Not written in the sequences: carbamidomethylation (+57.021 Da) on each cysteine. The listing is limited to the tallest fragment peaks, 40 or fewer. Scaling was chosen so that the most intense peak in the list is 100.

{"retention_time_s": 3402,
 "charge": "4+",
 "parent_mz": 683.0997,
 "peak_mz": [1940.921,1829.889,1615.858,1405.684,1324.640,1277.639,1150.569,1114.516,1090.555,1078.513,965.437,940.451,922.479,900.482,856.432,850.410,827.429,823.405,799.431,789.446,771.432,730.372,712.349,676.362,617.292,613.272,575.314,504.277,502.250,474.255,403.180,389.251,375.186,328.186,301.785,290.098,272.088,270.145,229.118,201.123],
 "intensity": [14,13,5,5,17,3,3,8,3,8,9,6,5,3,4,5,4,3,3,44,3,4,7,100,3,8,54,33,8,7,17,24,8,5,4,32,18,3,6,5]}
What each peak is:
int(DL-28)	201.12
int(DL)	229.12
b3-18	272.09
b3	290.10
int(DLV)	328.19
a4	375.19
y3	389.25
b4	403.18
a5	474.26
b5	502.25
y4	504.28
y5	575.31
y6	676.36
b7-18	730.37
y7-18	771.43
y7	789.45
y15-18^2	799.43
y8-17	900.48
b10	1114.52
y12	1277.64
b12	1324.64
y15	1615.86
b18	1940.92
Best match: SSDLVFVDHNPIKGSDTQLTADTLR (prob. 99%)
Modifications: none
Chemical formula: C117H189N33O42
Theoretical neutral mass: 2728.3668 Da
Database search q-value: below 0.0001
Taxon: Sordaria macrospora
Precursor neutral mass: 2728.370 Da

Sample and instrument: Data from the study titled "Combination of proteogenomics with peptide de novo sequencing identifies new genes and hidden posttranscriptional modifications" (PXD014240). Organism: Sordaria macrospora. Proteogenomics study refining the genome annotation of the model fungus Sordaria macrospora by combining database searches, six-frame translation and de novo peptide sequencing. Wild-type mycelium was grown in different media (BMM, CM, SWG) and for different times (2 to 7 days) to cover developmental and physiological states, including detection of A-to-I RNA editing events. Sample conditions: strain: R19027 (wild type); genotype: wild type; genome: PRJNA391581; material: mycelium; time: 7 days; medium: BMM liquid medium; method: trypsin digestion, pH 8. Digestion was done with trypsin.